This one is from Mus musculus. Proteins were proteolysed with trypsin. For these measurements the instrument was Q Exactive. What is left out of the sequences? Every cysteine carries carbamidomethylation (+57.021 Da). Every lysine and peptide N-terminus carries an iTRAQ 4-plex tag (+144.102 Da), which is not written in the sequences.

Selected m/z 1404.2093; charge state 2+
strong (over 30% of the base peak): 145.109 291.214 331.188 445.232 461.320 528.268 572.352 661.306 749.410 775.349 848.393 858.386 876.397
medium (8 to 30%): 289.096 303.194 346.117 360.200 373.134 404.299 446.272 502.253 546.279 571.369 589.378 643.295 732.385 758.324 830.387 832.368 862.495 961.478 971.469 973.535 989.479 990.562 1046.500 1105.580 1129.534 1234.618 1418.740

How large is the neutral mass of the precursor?
The neutral mass is 2806.404 Da, from (m/z − 1.00728) × 2.

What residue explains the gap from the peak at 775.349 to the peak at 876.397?
The observed gap, 101.048, agrees with the residue mass of threonine (T), 101.048.

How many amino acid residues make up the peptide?
22 residues in total.

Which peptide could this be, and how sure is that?
WNTDNTLGTEIAIEDQICQGLK
Certainty: high, 99%

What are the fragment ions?
145.109: whole tag
289.096: int. CQ
291.214: y(1)
303.194: a(1)
331.188: b(1)
346.117: int. CQG
373.134: int. EDQ
404.299: y(2)
445.232: b(2)
461.320: y(3)
528.268: b(3)-H2O
546.279: b(3)
571.369: y(4)-H2O
572.352: y(4)-NH3
589.378: y(4)
643.295: b(4)-H2O
661.306: b(4)
732.385: y(5)-NH3
749.410: y(5)
758.324: b(5)-NH3
775.349: b(5)
858.386: b(6)-H2O
862.495: y(6)
876.397: b(6)
971.469: b(7)-H2O
989.479: b(7)
1046.500: b(8)
1105.580: y(8)
1129.534: b(9)-H2O
1234.618: y(9)
1418.740: y(11)